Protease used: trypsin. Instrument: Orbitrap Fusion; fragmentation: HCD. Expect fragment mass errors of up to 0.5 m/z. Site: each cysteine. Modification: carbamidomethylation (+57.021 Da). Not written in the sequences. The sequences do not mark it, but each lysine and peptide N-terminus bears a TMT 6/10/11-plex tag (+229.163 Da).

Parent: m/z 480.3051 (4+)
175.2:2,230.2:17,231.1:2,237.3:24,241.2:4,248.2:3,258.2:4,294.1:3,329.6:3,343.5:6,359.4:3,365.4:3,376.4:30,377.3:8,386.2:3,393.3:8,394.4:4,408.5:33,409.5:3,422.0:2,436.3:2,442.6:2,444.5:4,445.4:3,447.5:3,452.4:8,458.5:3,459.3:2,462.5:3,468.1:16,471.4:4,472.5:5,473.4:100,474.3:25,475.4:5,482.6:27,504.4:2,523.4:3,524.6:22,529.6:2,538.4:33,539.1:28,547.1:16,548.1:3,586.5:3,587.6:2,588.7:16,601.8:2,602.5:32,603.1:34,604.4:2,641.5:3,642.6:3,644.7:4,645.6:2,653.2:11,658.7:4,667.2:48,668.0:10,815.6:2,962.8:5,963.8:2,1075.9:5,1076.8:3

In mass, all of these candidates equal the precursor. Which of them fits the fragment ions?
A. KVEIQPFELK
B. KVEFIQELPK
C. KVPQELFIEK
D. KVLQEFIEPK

(B)

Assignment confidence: very high
Assignments: 237.3 = y2^2+ | 359.4 = y1-NH3 | 376.4 = y1 | 377.3 = y1 isotope | 408.5 = b3^2+ | 473.4 = y2 | 474.3 = y2 isotope | 538.4 = b5^2+ | 586.5 = y3 | 602.5 = b6^2+ | 667.2 = b7^2+ | 815.6 = b3 | 962.8 = b4 | 963.8 = b4 isotope | 1075.9 = b5 | 1076.8 = b5 isotope